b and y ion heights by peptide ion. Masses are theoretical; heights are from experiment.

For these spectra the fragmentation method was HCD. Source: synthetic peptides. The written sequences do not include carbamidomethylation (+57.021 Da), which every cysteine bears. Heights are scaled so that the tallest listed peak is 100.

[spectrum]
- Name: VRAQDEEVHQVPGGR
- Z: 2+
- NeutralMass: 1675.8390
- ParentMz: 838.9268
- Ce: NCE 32
M/Z          RA           Annotation
======================================
175.119      9            y_1
386.215      67           y_4
485.283      7            y_5
570.299      100          b_5
596.789      32           b_10^2+
646.323      17           b_11^2+
699.342      18           b_6
750.401      23           y_7
828.385      22           b_7
849.469      27           y_8
927.453      9            b_8
978.512      9            y_9
1107.554     85           y_10
1192.571     8            b_10
1222.581     8            y_11
1291.639     33           b_11
1421.677     20           y_13

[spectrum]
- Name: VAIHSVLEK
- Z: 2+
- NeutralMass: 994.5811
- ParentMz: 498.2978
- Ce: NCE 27
M/Z          RA           Annotation
======================================
147.113      25           y_1
171.113      35           b_2
276.155      12           y_2
284.197      6            b_3
304.182      1            b_6^2+
356.703      62           y_6^2+
360.724      1            b_7^2+
389.239      8            y_3
413.245      100          y_7^2+
421.256      15           b_4
425.245      1            b_8^2+
448.764      74           y_8^2+
488.308      6            y_4
508.288      8            b_5
575.340      50           y_5
607.356      10           b_6
712.399      77           y_6
720.440      13           b_7
825.483      33           y_7
849.483      14           b_8
896.520      13           y_8

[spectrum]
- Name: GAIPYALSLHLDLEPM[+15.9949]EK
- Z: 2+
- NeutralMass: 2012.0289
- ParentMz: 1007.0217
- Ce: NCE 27
M/Z          RA           Annotation
======================================
129.066      1            b_2
147.113      2            y_1
242.150      6            b_3
276.155      3            y_2
339.203      2            b_4
423.191      1            y_3
520.244      38           y_4
564.274      1            y_9^2+
573.303      13           b_6
649.286      4            y_5
664.332      1            y_11^2+
686.387      6            b_7
720.874      1            y_12^2+
756.392      5            y_13^2+
762.370      7            y_6
773.419      3            b_8
886.450      100          y_15^2+
933.969      1            b_17^2+
942.992      7            y_16^2+
990.481      9            y_8
1023.562     5            b_10
1127.540     17           y_9
1136.646     4            b_11
1240.624     6            y_10
1251.673     3            b_12
1327.656     13           y_11
1364.757     3            b_13
1440.740     7            y_12
1493.800     17           b_14
1511.777     3            y_13
1674.841     3            y_14
1771.894     9            y_15

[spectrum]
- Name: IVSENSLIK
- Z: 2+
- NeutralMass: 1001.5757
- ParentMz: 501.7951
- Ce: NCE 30
M/Z          RA           Annotation
======================================
147.113      8            y_1
213.160      23           b_2
260.197      4            y_2
300.192      2            b_3
373.281      1            y_3
395.719      1            y_7^2+
445.253      1            y_8^2+
460.313      2            y_4
574.356      4            y_5
703.398      5            y_6
790.430      100          y_7
856.477      1            b_8
889.499      18           y_8